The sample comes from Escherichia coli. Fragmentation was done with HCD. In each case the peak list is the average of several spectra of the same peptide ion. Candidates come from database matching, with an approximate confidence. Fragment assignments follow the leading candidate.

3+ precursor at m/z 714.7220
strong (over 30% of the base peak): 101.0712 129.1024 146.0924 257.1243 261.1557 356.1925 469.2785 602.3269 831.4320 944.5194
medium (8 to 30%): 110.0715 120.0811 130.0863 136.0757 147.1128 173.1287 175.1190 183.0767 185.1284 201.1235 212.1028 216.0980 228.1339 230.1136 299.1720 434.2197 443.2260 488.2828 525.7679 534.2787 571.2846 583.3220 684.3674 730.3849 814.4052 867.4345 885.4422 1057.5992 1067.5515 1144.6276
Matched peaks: 101.07 (a1), 129.10 (y1-H2O), 130.09 (y1-NH3), 147.11 (y1), 173.13 (SL-CO internal), 201.12 (SL internal), 212.10 (TQ-H2O internal), 216.10 (NT internal), 228.13 (QV internal), 230.11 (TQ internal), 257.12 (b2), 261.16 (y2), 356.19 (b3), 443.23 (INTN internal), 469.28 (b4), 488.28 (y4), 583.32 (b5), 602.33 (y5), 684.37 (b6), 730.38 (y6), 814.41 (y7-NH3), 831.43 (y7), 867.43 (b8-H2O), 885.44 (b8), 944.52 (y8), 1057.60 (y9), 1067.55 (b10-H2O), 1144.63 (y10)
Plausible peptides:
1. [Carbamidomethyl]-AQVINTNSLSLITQNNINK - almost certain
Mods: carbamidomethylation on the N-terminus
Molecular formula: C90H156N28O32
Share of listed intensity explained: 80%
From protein: Flagellin (fliC, P04949)
Position in protein: 2-20
Protein's organism: Escherichia coli
Residues whose order the peaks leave open: A1-Q2, N7-S8, N16-I17